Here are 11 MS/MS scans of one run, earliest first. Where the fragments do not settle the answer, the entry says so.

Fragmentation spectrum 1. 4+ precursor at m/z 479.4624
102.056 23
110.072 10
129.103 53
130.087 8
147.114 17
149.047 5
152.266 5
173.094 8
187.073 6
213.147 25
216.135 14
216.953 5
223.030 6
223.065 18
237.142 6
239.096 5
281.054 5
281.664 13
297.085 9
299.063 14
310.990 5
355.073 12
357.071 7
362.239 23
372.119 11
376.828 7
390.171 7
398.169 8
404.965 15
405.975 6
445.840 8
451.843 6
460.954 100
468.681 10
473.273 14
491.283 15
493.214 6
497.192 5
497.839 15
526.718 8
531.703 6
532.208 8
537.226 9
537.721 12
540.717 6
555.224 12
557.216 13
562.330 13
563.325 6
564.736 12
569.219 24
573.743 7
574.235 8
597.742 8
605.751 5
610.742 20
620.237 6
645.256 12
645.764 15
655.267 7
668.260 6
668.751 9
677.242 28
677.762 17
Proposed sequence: M(+15.99)GHSGAIVEGSGTDAESKK, carrying a calcium ion in place of two protons (+37.947 Da) at an undetermined site
Estimated probability: 0.90
Alternatives: none in contention
Fragment annotation: 102.056 is Imm-E, 110.072 is Imm-H, 129.103 is y(1)-H2O, 130.087 is y(1)-NH3, 147.114 is y(1), 237.142 is y(4)-H2O++, 281.664 is y(5)++, 362.239 is y(3), 468.681 is b(9)++, 473.273 is y(4)-H2O, 491.283 is y(4), 493.214 is b(6)-CH4SO, 497.192 is b(10)++, 531.703 is b(11)-H2O++, 540.717 is b(11)++, 557.216 is b(6), 562.330 is y(5), 564.736 is y(11)-H2O++, 569.219 is b(12)++, 573.743 is y(11)++, 610.742 is b(13)-H2O++, 668.260 is b(14)-H2O++

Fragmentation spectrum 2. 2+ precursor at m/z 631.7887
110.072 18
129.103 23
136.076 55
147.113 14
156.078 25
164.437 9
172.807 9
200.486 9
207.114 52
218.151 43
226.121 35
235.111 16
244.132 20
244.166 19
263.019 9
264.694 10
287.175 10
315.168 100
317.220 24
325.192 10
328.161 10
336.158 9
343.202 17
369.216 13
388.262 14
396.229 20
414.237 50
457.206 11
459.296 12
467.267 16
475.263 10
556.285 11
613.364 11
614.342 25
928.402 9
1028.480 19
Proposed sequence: AYTEQNVETAH
Estimated probability: 0.80
Alternatives: none in contention
Fragment annotation: 110.072 is Imm-H, 136.076 is Imm-Y, 156.078 is y(1), 207.114 is a(2), 235.111 is b(2), 328.161 is y(3), 336.158 is b(3), 457.206 is y(4), 556.285 is y(5), 1028.480 is y(9)

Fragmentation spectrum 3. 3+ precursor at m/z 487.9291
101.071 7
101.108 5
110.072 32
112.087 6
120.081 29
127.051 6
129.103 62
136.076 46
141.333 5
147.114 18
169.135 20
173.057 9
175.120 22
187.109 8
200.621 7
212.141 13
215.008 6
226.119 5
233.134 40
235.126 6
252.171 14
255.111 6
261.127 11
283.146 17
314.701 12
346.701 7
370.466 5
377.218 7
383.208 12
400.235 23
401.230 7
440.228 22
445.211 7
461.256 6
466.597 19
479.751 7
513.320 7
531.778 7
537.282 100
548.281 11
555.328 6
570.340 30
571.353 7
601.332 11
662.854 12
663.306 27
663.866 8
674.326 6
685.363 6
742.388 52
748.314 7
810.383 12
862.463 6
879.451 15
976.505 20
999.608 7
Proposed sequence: M(+15.99)LKPPHGDGLPQR
Estimated probability: 0.99
Alternatives: none in contention
Fragment annotation: 101.071 is Imm-Q, 101.108 is Imm-K, 110.072 is Imm-H, 112.087 is Imm-R-NH3, 173.057 is internal-GD, 175.120 is y(1), 200.621 is y(3)++, 226.119 is internal-PQ, 233.134 is a(2), 235.126 is b(4)-NH3++, 261.127 is b(2), 383.208 is y(3)-NH3, 400.235 is y(3), 440.228 is y(8)++, 466.597 is precursor-CH4SO+++, 479.751 is y(9)-H2O++, 513.320 is y(4), 531.778 is b(10)++, 537.282 is y(10)++, 570.340 is y(5), 601.332 is y(11)++, 685.363 is y(6), 742.388 is y(7), 879.451 is y(8), 976.505 is y(9)

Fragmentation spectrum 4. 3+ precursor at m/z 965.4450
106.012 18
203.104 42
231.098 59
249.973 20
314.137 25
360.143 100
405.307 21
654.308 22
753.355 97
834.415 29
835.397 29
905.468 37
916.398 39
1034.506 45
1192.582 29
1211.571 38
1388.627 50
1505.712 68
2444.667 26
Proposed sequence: TEEISQEKENAEPTDSAEATEAEEKK selected as M+1
Estimated probability: 0.90
Alternatives: none in contention
Fragment annotation: 203.104 is a(2), 231.098 is b(2), 314.137 is internal-PTD, 360.143 is b(3), 654.308 is y(12)++, 753.355 is y(14)++, 834.415 is y(7), 905.468 is y(8), 1034.506 is y(9), 1192.582 is y(11), 1388.627 is b(12), 1505.712 is y(14)

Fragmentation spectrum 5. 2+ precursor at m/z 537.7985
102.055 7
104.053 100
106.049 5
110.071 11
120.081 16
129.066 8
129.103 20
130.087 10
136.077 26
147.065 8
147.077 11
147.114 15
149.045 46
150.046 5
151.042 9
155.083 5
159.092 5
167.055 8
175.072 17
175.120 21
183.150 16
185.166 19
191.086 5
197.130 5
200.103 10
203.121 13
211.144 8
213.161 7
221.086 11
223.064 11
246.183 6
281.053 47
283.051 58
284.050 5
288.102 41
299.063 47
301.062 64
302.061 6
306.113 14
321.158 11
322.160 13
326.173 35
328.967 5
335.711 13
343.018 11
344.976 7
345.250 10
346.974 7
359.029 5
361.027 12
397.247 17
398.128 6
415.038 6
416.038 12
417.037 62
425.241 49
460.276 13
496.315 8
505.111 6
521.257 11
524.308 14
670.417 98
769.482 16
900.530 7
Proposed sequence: SSMVPIDVVK
Estimated probability: 0.99
Alternatives: none in contention
Fragment annotation: 104.053 is Imm-M, 129.103 is y(1)-H2O, 130.087 is y(1)-NH3, 147.077 is a(2), 147.114 is y(1), 175.072 is b(2), 246.183 is y(2), 288.102 is b(3)-H2O, 306.113 is b(3), 326.173 is internal-PID, 335.711 is y(6)++, 345.250 is y(3), 425.241 is internal-VPID, 460.276 is y(4), 524.308 is internal-PIDVV, 670.417 is y(6), 769.482 is y(7), 900.530 is y(8)

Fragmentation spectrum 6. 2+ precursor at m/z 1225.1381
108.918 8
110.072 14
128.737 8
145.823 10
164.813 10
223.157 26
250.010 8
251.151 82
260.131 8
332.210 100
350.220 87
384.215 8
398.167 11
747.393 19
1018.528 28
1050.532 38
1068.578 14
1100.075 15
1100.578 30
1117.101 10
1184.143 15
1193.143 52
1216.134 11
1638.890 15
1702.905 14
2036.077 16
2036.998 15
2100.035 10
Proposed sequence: HLVPQGN(+0.98)GYSLYIRPTM(+15.99)IGTSK
Estimated probability: 0.60
Alternatives: none in contention
Fragment annotation: 110.072 is Imm-H, 223.157 is a(2), 251.151 is b(2), 332.210 is b(3)-H2O, 350.220 is b(3), 398.167 is internal-PQGN(+0.98), 747.393 is b(7), 1018.528 is y(19)-CH4SO++, 1050.532 is y(19)++, 1100.075 is y(20)++, 1100.578 is y(20)++ iso1, 1193.143 is precursor-CH4SO++, 1216.134 is precursor-H2O++, 1638.890 is y(15)-CH4SO, 1702.905 is y(15), 2100.035 is y(19)

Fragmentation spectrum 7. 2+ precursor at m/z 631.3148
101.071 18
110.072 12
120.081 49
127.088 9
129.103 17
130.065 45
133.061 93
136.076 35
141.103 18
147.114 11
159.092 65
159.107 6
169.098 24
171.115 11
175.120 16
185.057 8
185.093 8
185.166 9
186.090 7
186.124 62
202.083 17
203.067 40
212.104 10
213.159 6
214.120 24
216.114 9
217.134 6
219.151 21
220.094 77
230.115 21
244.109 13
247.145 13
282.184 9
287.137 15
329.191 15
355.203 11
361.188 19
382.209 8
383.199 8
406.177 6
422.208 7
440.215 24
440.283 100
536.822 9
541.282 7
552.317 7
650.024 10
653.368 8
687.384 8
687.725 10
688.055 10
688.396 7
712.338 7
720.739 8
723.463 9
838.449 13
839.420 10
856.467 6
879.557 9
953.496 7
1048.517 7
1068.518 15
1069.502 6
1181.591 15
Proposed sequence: QTGLGLTQGWSN
Estimated probability: 0.90
Alternatives: none in contention
Fragment annotation: 101.071 is a(1), 133.061 is y(1), 159.092 is Imm-W, 202.083 is y(2)-H2O, 203.067 is y(2)-NH3, 212.104 is b(2)-H2O, 220.094 is y(2), 230.115 is b(2), 287.137 is b(3), 382.209 is b(4)-H2O, 383.199 is b(4)-NH3, 406.177 is y(3), 440.215 is b(5)-NH3, 552.317 is b(6)-H2O, 653.368 is b(7)-H2O, 838.449 is b(9)-H2O, 839.420 is b(9)-NH3, 856.467 is b(9)

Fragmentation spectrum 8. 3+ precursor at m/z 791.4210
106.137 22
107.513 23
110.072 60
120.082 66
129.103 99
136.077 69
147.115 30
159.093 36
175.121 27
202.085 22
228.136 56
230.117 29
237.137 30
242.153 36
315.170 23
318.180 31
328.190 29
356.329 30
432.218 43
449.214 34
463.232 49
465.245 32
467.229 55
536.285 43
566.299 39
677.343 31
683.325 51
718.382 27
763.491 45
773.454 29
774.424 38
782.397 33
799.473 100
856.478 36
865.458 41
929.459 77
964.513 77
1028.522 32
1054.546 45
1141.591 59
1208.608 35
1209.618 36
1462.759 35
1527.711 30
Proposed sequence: INSSTTIKPTATQVFVM(+15.99)AFGGGK selected as M+1
Estimated probability: 0.90
Alternatives: none in contention
Fragment annotation: 120.082 is Imm-F, 129.103 is y(1)-H2O, 147.115 is y(1), 228.136 is b(2), 315.170 is b(3), 318.180 is y(4), 465.245 is y(5), 536.285 is y(6), 683.325 is y(7), 782.397 is y(8), 865.458 is y(9)-CH4SO, 929.459 is y(9), 1028.522 is y(10)

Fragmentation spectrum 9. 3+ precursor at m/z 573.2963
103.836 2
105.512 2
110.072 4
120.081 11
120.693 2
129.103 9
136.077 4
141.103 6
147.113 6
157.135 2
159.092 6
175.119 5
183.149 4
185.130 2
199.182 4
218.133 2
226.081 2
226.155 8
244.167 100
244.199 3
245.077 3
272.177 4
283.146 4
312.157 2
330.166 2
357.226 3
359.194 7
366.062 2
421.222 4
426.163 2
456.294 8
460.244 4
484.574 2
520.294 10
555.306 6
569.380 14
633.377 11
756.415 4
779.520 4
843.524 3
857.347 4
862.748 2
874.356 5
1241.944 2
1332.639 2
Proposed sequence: LWDESENPLIVVM(+15.99)R selected as M+1
Estimated probability: 0.85
Alternatives: none in contention
Fragment annotation: 159.092 is Imm-W, 175.119 is y(1), 272.177 is a(2), 357.226 is y(3)-CH4SO, 421.222 is y(3), 456.294 is y(4)-CH4SO, 520.294 is y(4), 569.380 is y(5)-CH4SO, 633.377 is y(5), 779.520 is y(7)-CH4SO, 843.524 is y(7), 857.347 is b(7)-NH3, 874.356 is b(7)

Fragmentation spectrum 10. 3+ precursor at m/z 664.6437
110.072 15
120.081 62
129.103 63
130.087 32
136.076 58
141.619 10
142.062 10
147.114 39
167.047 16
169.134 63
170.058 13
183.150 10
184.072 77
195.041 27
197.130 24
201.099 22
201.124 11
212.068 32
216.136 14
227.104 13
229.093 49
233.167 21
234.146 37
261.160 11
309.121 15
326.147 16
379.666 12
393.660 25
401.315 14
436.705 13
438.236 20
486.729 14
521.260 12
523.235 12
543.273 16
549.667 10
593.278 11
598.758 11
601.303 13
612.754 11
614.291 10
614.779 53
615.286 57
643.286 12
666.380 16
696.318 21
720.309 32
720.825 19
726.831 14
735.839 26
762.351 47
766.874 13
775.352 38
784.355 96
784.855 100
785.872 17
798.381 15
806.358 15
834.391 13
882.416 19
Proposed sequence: NNPVPPELTLDYYGFSK, carrying a calcium ion in place of two protons (+37.947 Da) at an undetermined site
Estimated probability: 0.90
Alternatives: none in contention
Fragment annotation: 120.081 is Imm-F, 129.103 is y(1)-H2O, 130.087 is y(1)-NH3, 136.076 is Imm-Y, 147.114 is y(1), 201.099 is a(2), 212.068 is b(2)-NH3, 216.136 is y(2)-H2O, 229.093 is b(2), 234.146 is y(2), 309.121 is b(3)-NH3, 326.147 is b(3), 438.236 is y(4), 601.303 is y(5), 726.831 is y(12)-H2O++, 735.839 is y(12)++, 775.352 is y(13)-H2O++, 784.355 is y(13)++, 784.855 is y(13)++ iso1, 882.416 is y(15)++

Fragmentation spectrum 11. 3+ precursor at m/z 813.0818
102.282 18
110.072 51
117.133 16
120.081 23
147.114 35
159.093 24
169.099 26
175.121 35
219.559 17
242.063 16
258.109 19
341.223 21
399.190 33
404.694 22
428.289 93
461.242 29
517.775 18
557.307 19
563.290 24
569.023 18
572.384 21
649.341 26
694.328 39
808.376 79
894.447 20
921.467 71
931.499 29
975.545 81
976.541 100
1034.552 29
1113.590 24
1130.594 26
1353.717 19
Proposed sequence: RGSYVMNLLSDAAQSETWPAIK
Estimated probability: 0.90
Alternatives: none in contention
Fragment annotation: 147.114 is y(1), 159.093 is Imm-W, 169.099 is internal-PA, 258.109 is internal-DAA, 341.223 is internal-NLL, 404.694 is b(7)++, 428.289 is y(4), 461.242 is b(8)++, 517.775 is b(9)++, 563.290 is b(5), 694.328 is b(6), 808.376 is b(7), 921.467 is b(8), 931.499 is y(8), 1034.552 is b(9), 1130.594 is y(10)

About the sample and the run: The sample was sourced from Saccharomyces cerevisiae. Sample details: material: mitochondria; genotype: fmp40 deletion; method: Orbitrap Exploris 480, DDA positive mode. The digestion used trypsin. MS/MS fragmentation: HCD.